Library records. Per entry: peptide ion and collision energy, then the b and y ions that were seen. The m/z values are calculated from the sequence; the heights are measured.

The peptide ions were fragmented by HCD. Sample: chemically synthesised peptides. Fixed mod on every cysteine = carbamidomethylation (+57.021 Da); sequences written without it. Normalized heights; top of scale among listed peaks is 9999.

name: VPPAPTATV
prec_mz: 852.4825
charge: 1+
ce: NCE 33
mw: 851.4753
mz_values: [197.128, 219.134, 290.171, 294.181, 365.218, 391.219, 462.271, 488.271, 559.309, 634.356, 656.361, 735.404, 753.414]
intensity_values: [1800, 200, 200, 1000, 1500, 200, 100, 4399, 300, 600, 1200, 1000, 9999]
label: ["b2+", "y2+", "y3+", "b3+", "b4+", "y4+", "b5+", "y5+", "y6+", "b7+", "y7+", "b8+", "y8+"]

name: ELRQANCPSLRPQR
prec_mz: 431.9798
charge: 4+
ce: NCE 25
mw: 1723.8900
mz_values: [175.119, 285.172, 335.211, 338.515, 378.727, 400.230, 427.254, 436.706, 494.928, 507.269, 527.294, 532.623, 564.291, 598.331, 599.809, 712.374]
intensity_values: [100, 600, 400, 300, 1800, 200, 9999, 200, 700, 2199, 100, 300, 1100, 200, 200, 400]
label: ["y1+", "y7+++", "y5++", "y8+++", "y6++", "y3+", "y7++", "b7++", "y12+++", "y8++", "b4+", "y13+++", "y9++", "b5+", "y10++", "b6+"]

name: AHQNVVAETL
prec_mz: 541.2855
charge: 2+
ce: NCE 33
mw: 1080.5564
mz_values: [132.102, 209.103, 233.150, 337.162, 360.693, 451.205, 550.273, 649.342, 720.379, 849.421, 950.469]
intensity_values: [6498, 2500, 9999, 1800, 800, 2700, 6801, 5698, 4299, 3501, 900]
label: ["y1+", "b2+", "y2+", "b3+", "b7++", "b4+", "b5+", "b6+", "b7+", "b8+", "b9+"]

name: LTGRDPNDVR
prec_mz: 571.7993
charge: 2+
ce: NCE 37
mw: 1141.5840
mz_values: [175.119, 215.139, 274.187, 428.262, 435.209, 543.289, 600.310, 715.337, 754.384, 869.411, 968.480]
intensity_values: [1999, 400, 9999, 400, 200, 2400, 2700, 300, 200, 5600, 200]
label: ["y1+", "b2+", "y2+", "b4+", "b8++", "b5+", "y5+", "y6+", "b7+", "b8+", "b9+"]

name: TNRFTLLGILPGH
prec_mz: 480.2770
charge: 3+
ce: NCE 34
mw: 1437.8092
mz_values: [156.077, 212.121, 213.098, 310.151, 310.661, 367.203, 372.199, 423.235, 519.267, 593.341, 620.315, 706.425, 733.399, 846.483, 903.505, 1016.589]
intensity_values: [3798, 100, 1500, 9999, 200, 100, 400, 2099, 200, 1100, 1300, 500, 2400, 300, 1000, 200]
label: ["y1+", "y4++", "y2+", "y3+", "b5++", "b6++", "b3+", "y4+", "b4+", "y6+", "b5+", "y7+", "b6+", "b7+", "b8+", "b9+"]

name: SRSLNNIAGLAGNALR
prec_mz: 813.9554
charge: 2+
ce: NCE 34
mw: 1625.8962
mz_values: [175.119, 244.140, 288.203, 331.172, 359.240, 457.246, 513.788, 530.305, 549.307, 558.299, 577.817, 601.342, 670.357, 672.342, 714.426, 770.439, 771.447, 785.426, 842.484, 856.464, 913.485, 955.568, 1026.569, 1069.611, 1097.606, 1154.628, 1183.654, 1268.671, 1296.738, 1339.708, 1383.770, 1452.792]
intensity_values: [9398, 2099, 900, 600, 900, 700, 800, 1600, 600, 800, 500, 2800, 1800, 1899, 700, 1000, 5297, 1899, 9999, 1999, 2800, 3200, 1899, 4199, 1600, 1200, 3501, 1300, 1300, 1700, 3899, 2700]
label: ["y1+", "b2+", "y2+", "b3+", "y3+", "b9++", "b10++", "y5+", "b11++", "b5+", "b12++", "y6+", "b14++", "b6+", "y7+", "y15++", "y8+", "b7+", "y9+", "b8+", "b9+", "y10+", "b10+", "y11+", "b11+", "b12+", "y12+", "b13+", "y13+", "b14+", "y14+", "b15+"]

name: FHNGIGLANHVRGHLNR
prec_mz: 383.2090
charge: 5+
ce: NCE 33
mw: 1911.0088
mz_values: [175.119, 228.603, 285.135, 289.162, 330.190, 368.204, 376.717, 391.883, 399.178, 402.246, 426.252, 429.578, 448.585, 456.199, 494.781, 539.305, 551.802, 587.321, 596.326, 814.448]
intensity_values: [3100, 600, 6601, 800, 1899, 1800, 1100, 900, 2099, 1100, 3701, 300, 200, 4399, 4699, 600, 3601, 9999, 1800, 200]
label: ["y1+", "b4++", "b2+", "y2+", "y8+++", "y9+++", "y6++", "y10+++", "b3+", "y3+", "y7++", "y11+++", "y12+++", "b4+", "y8++", "y4+", "y9++", "y10++", "y5+", "y15++"]

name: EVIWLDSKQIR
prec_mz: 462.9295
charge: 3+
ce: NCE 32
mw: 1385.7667
mz_values: [175.119, 229.118, 272.682, 288.203, 316.198, 373.711, 416.262, 430.253, 523.293, 528.282, 544.357, 579.835, 629.369, 631.389, 746.416, 859.500, 1045.579]
intensity_values: [1300, 1700, 300, 900, 4299, 2900, 3200, 6298, 9999, 200, 1100, 1899, 400, 4099, 9599, 6098, 800]
label: ["y1+", "b2+", "y4++", "y2+", "y5++", "y6++", "y3+", "y7++", "y8++", "b4+", "y4+", "y9++", "y10++", "y5+", "y6+", "y7+", "y8+"]

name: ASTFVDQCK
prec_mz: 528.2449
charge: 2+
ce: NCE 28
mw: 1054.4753
mz_values: [147.113, 159.076, 260.124, 307.143, 325.152, 398.687, 407.193, 435.202, 449.210, 492.726, 506.261, 550.229, 649.297, 796.366, 897.413, 984.445]
intensity_values: [800, 1000, 300, 1200, 200, 1400, 400, 1200, 800, 300, 200, 5698, 9999, 7001, 3300, 700]
label: ["y1+", "b2+", "b3+", "y2+", "y5++", "y6++", "b4+", "y3+", "y7++", "y8++", "b5+", "y4+", "y5+", "y6+", "y7+", "y8+"]

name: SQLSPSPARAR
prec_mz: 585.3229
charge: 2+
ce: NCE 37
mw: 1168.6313
mz_values: [175.119, 216.098, 246.156, 285.677, 329.182, 377.720, 416.214, 421.236, 477.778, 541.807, 657.379, 754.432, 841.464, 924.490, 954.548, 995.527]
intensity_values: [1600, 9999, 500, 400, 2300, 2199, 600, 2099, 1300, 400, 500, 3701, 1899, 500, 1200, 300]
label: ["y1+", "b2+", "y2+", "y5++", "b3+", "y7++", "b4+", "y8++", "y9++", "y10++", "y6+", "y7+", "y8+", "b9+", "y9+", "b10+"]

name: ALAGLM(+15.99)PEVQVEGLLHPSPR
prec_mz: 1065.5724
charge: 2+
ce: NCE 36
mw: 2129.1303
mz_values: [175.119, 185.128, 256.166, 272.172, 313.187, 359.204, 426.271, 456.257, 593.315, 706.399, 779.423, 819.484, 876.505, 1005.548, 1104.616, 1232.675, 1331.743, 1460.786, 1557.838]
intensity_values: [1400, 1800, 600, 1000, 3401, 500, 1000, 7499, 3798, 1300, 800, 500, 3300, 2800, 3100, 2900, 1600, 500, 9999]
label: ["y1+", "b2+", "b3+", "y2+", "b4+", "y3+", "b5+", "y4+", "y5+", "y6+", "y14++", "y7+", "y8+", "y9+", "y10+", "y11+", "y12+", "y13+", "y14+"]

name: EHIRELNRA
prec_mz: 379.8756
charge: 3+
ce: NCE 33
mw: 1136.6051
mz_values: [246.156, 267.109, 360.199, 379.717, 436.259, 473.283, 504.789, 602.326]
intensity_values: [400, 1000, 1999, 4399, 9999, 1000, 1700, 1600]
label: ["y2+", "b2+", "y3+", "y6++", "y7++", "y4+", "y8++", "y5+"]

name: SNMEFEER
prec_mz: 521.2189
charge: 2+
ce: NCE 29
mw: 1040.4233
mz_values: [175.119, 202.082, 304.162, 333.123, 420.681, 433.204, 462.165, 580.273, 709.315, 840.356, 954.399]
intensity_values: [1100, 7499, 2400, 800, 300, 2099, 200, 9999, 7099, 7699, 200]
label: ["y1+", "b2+", "y2+", "b3+", "y6++", "y3+", "b4+", "y4+", "y5+", "y6+", "y7+"]